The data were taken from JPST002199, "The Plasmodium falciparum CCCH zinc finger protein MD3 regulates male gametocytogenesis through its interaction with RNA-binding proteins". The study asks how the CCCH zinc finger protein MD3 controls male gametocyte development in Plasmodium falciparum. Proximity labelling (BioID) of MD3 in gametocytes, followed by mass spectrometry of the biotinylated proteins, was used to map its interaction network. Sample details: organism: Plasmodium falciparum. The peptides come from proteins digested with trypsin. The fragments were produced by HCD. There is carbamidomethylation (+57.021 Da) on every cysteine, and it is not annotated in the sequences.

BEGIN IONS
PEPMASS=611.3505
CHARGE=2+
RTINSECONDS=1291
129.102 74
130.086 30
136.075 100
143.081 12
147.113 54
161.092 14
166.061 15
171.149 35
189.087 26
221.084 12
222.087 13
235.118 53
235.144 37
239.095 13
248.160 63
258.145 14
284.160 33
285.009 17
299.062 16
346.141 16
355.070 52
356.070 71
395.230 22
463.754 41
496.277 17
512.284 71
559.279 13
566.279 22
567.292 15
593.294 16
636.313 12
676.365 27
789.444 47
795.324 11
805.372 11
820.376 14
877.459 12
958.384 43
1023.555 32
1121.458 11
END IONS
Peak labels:
- y1-H2O+, 129.102
- y9++, 512.284
- y1+, 147.113
- y7+, 789.444
- y8++, 463.754
- a2+, 171.149
- y9+, 1023.555
- y1-NH3+, 130.086
- y6+, 676.365
- y7++, 395.230
- y2-NH3+, 258.145
- int PHINSS, 636.313
Match: VVPHINSSLQK
How sure: 99%
Not ruled out: none found
Mods: none; Formula: C54H92N16O16; Calculated mass: 1220.6877 Da; Precursor mass error: -1.0 ppm; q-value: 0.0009; Neutral mass: 1220.686 Da